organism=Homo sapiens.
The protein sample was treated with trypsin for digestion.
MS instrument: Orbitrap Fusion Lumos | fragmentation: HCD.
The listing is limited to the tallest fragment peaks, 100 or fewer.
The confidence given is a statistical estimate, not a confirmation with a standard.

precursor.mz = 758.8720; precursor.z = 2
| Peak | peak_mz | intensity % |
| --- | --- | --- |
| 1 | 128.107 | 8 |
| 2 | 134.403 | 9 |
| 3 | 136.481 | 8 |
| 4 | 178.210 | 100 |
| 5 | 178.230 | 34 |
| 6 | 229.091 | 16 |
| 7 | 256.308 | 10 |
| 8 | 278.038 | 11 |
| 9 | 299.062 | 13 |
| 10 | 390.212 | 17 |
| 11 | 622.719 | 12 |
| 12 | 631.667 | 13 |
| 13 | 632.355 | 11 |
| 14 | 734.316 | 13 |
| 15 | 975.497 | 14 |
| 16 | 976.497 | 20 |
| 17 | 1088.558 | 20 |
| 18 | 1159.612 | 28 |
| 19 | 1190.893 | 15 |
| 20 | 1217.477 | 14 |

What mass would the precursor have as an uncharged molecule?
1515.729 Da = 2 × (m/z − 1.00728).

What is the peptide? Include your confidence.
NNEALDDLK(gg)SQR, very strong

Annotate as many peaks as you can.
y9 1159.612, y8 1088.558, y3 390.212, b2 229.091, y7 975.497, y4 632.355

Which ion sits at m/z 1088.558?
For m/z 1088.558, the assignment is y8: the last 8 residues (LDDLKSQR), charge 1+.